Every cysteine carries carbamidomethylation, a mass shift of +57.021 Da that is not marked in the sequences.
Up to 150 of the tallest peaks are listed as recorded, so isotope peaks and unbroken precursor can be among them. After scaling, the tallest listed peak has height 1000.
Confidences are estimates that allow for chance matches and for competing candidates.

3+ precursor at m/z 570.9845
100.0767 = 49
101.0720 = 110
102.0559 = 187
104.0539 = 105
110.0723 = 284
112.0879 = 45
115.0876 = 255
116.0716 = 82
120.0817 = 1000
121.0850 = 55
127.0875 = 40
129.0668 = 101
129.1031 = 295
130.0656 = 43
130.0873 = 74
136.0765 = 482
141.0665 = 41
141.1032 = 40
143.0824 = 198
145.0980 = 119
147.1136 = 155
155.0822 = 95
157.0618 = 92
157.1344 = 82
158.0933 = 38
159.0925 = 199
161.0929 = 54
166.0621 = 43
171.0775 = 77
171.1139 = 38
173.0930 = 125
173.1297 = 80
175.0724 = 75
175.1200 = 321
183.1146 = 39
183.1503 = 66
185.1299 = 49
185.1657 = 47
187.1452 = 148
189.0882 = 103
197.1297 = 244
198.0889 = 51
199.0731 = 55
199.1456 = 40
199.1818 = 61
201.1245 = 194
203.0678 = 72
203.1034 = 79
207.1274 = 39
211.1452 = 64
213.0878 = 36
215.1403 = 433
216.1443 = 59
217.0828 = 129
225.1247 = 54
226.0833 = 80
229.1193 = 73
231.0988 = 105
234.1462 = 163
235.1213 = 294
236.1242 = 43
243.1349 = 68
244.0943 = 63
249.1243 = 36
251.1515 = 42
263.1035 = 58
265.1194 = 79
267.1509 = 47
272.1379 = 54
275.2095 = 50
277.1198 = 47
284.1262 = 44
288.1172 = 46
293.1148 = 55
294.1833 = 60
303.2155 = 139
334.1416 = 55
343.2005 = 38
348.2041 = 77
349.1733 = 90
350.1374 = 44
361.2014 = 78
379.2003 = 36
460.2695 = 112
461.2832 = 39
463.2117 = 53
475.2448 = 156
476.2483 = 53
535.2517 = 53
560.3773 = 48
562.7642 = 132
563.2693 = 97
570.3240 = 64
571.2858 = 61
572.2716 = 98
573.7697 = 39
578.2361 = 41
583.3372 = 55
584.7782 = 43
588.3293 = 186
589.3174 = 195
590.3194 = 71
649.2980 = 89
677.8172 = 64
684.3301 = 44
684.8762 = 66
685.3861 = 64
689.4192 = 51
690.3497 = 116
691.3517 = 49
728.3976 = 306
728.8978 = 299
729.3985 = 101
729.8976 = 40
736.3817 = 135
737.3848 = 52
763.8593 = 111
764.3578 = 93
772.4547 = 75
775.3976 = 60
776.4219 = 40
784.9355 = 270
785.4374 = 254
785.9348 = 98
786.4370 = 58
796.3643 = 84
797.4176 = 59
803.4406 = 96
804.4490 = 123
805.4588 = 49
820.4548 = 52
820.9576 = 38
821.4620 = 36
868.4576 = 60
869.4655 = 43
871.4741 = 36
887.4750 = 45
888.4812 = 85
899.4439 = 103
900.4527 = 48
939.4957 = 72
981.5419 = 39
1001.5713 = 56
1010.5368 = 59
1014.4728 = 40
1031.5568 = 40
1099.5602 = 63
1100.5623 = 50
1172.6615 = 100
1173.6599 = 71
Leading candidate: AALSIRPDDAILWNR
Confidence in the match: 99%
Elemental formula: C76H123N23O22 | Calculated mass: 1709.9213 Da | Precursor error: +6.1 ppm | Intensity explained: 24% | Bond coverage: 11 of 14 | Taxon: Candida albicans
Ion assignments:
175.1200	y1
728.3976	y12^2+
728.8978	y12^2+ M+1
784.9355	y13^2+
115.0876	a2
785.4374	y13^2+ M+1
159.0925	immonium W
143.0824	b2
588.3293	y4
475.2448	y3
729.3985	y12^2+ M+2
785.9348	y13^2+ M+2
772.4547	y6
939.4957	b9
684.8762	y11^2+
1099.5602	y9
1010.5368	b10
786.4370	y13^2+ M+3
272.1379	y2-17
476.2483	y3 M+1
820.4548	y14^2+
1100.5623	y9 M+1
112.0879	immonium R-17
887.4750	y7
729.8976	y12^2+ M+3
776.4219	y13-17^2+
343.2005	b4
158.0933	y1-17
820.9576	y14^2+ M+1
821.4620	y14^2+ M+2
Probably mixed in: ELATEVLPHLPTAVDEATLKK, charge 4, m/z 569.57; its peaks: y1 147.1136, b2 243.1349, y2 275.2095, y5 560.3773, y6 689.4192, y7 804.4490, y11 1172.6615

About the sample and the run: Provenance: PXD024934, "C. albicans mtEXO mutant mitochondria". Sample origin: Candida albicans. Protein cleavage by trypsin. Instrument: LTQ Orbitrap Elite; fragmentation: HCD.